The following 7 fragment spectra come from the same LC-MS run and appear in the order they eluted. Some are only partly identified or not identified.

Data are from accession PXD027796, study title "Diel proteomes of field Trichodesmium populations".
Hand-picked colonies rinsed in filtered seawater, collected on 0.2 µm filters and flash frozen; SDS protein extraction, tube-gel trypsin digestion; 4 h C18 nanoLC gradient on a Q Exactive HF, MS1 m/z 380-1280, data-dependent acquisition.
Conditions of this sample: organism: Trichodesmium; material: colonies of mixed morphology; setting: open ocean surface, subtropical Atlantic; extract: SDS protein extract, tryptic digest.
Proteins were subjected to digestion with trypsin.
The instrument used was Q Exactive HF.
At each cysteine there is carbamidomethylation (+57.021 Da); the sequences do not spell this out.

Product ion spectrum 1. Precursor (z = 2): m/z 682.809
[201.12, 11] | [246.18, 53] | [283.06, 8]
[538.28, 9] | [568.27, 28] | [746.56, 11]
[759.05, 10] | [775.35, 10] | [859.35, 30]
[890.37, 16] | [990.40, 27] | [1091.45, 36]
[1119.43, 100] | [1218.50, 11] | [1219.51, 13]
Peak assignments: none made
Rank 1: none found

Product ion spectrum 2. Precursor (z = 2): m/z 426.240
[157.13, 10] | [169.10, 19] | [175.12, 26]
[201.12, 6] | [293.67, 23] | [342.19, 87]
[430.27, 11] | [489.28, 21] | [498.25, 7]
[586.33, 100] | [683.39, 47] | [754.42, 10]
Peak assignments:
mz,ion
175.12,y1 +R
489.28,y4 +SLN
586.33,y5 +P
293.67,y5++
683.39,y6 +P
342.19,y6++
754.42,y7 +A
169.10,b2 +PA
201.12,internal-SL
Rank 1: PAPPSLNR
Probability correct: 50%
Other possibilities: PAPPSINR [50%]

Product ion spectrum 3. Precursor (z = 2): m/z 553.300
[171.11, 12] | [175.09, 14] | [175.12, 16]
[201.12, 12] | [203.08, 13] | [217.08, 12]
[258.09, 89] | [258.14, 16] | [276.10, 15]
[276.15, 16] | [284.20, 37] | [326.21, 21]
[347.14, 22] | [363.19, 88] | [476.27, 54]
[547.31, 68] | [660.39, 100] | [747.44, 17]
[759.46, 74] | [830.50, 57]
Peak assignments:
mz,ion
276.15,y2 +EK
363.19,y3 +S
476.27,y4 +I
547.31,y5 +A
660.39,y6 +L
759.46,y7 +V
830.50,y8 +A
276.10,b3 +GSM
347.14,b4 +A
258.14,y2-H2O
258.09,b3-H2O
171.11,internal-AV
175.09,internal-MA-CO
201.12,internal-IS
203.08,internal-MA
217.08,internal-SE
284.20,internal-AVL
Rank 1: GSMAVLAISEK
Probability correct: 99%
Modifications: none
Formula: C47H84N12O16S

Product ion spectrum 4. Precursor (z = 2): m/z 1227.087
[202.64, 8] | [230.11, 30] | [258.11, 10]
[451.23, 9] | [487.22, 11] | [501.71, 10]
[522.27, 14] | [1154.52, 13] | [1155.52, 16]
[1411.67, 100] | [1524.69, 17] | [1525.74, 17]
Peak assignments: none made
Rank 1: unassigned

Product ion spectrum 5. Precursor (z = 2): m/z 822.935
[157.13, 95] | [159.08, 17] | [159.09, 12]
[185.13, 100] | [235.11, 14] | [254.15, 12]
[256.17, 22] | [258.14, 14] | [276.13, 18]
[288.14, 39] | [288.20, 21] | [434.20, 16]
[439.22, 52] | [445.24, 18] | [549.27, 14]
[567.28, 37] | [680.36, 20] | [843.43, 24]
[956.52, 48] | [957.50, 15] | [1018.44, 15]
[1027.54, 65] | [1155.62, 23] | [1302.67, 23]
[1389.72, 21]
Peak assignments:
mz,ion
439.22,y3 +YEK
567.28,y4 +Q
680.36,y5 +L
843.43,y6 +Y
956.52,y7 +L
1027.54,y8 +A
1155.62,y9 +Q
1302.67,y10 +F
1389.72,y11 +S
185.13,b2 +AL
256.17,b3 +A
258.14,y2-H2O
549.27,y4-H2O
157.13,a2
159.08,internal-AS
235.11,internal-SF
276.13,internal-FQ
434.20,internal-ASFQ
Rank 1: ALASFQALYLQYEK
Probability correct: 99%
Modifications: none
Formula: C78H117N17O22

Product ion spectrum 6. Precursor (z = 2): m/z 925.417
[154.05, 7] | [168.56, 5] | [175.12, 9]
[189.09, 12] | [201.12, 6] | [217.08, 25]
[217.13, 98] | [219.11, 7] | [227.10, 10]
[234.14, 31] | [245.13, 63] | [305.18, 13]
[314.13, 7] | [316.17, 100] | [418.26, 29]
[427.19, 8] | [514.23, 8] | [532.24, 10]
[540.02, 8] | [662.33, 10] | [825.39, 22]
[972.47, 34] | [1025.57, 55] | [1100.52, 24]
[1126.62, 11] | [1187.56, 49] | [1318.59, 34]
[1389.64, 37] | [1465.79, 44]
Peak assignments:
mz,ion
234.14,y2 +SK
305.18,y3 +A
662.33,y6 +ED(+14.02)V
825.39,y7 +Y
972.47,y8 +F
1100.52,y9 +Q
1187.56,y10 +S
1318.59,y11 +M
1389.64,y12 +A
217.08,b2 +SE
314.13,b3 +P
532.24,b5 +FA
514.23,b5-H2O
189.09,a2
217.13,internal-PF-CO
219.11,internal-FA
227.10,internal-EP
245.13,internal-PF
316.17,internal-PFA
Rank 1: SEPFAMSQFYED(+14.02)VASK
Probability correct: 40%
Other possibilities: SEPFAMSQFYE(+14.02)DVASK [30%]

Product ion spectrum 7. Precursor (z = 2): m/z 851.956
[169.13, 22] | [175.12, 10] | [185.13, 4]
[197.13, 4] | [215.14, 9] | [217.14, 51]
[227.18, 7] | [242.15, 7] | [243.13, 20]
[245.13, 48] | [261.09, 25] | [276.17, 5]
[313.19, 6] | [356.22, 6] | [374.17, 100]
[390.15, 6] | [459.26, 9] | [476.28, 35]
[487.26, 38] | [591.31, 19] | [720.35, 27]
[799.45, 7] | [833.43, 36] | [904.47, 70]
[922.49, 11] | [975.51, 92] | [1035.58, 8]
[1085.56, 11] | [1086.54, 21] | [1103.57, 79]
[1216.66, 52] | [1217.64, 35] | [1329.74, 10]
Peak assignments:
mz,ion
276.17,y2 +SR(+14.02)
476.28,y4 +TV
591.31,y5 +D
720.35,y6 +E
833.43,y7 +I
904.47,y8 +A
975.51,y9 +A
1103.57,y10 +Q
1216.66,y11 +L
1329.74,y12 +L
374.17,b3 +VME(+14.02)
487.26,b4 +L
1085.56,y10-H2O
1086.54,y10-NH3
459.26,a4
185.13,internal-AI
215.14,internal-IE-CO
227.18,internal-LL
242.15,internal-LQ
243.13,internal-IE
Rank 1: VME(+14.02)LLQAAIEDTVSR(+14.02)
Probability correct: 25%
Other possibilities: VME(+14.02)LLQAAIED(+14.02)TVSR [15%]